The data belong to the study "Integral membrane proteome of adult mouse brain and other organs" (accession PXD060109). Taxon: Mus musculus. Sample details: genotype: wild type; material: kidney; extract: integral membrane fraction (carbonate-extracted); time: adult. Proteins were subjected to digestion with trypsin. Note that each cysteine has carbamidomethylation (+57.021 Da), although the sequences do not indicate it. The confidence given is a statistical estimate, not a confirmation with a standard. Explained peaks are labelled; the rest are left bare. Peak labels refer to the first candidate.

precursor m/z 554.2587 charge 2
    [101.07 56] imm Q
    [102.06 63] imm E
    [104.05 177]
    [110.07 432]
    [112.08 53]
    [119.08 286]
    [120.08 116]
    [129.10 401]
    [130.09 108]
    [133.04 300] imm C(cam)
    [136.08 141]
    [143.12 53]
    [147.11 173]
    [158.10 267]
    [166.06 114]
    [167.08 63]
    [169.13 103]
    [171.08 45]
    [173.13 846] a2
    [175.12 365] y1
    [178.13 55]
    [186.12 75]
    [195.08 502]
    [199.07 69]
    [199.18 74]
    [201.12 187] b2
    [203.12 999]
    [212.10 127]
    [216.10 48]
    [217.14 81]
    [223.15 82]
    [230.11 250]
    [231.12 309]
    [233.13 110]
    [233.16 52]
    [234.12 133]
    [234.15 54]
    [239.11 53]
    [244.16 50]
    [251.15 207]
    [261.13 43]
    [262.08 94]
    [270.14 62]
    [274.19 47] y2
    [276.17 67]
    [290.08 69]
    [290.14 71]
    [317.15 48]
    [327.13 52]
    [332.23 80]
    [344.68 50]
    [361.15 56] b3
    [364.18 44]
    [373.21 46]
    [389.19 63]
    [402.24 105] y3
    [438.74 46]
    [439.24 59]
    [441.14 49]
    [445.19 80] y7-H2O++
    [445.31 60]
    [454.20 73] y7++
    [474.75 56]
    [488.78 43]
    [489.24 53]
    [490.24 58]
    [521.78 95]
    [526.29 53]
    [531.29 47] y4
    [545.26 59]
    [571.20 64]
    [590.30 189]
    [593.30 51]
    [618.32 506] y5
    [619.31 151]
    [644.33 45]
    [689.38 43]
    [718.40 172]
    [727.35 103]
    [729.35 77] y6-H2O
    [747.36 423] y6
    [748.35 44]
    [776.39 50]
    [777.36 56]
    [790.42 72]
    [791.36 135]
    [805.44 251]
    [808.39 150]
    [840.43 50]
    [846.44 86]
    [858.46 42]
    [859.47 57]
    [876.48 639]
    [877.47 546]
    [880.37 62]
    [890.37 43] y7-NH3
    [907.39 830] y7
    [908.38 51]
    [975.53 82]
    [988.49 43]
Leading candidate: SLCESEQVR - 99%
Share of listed intensity explained: 28%; Bond coverage: 7 of 8; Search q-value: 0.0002; Observed mass: 1106.503 Da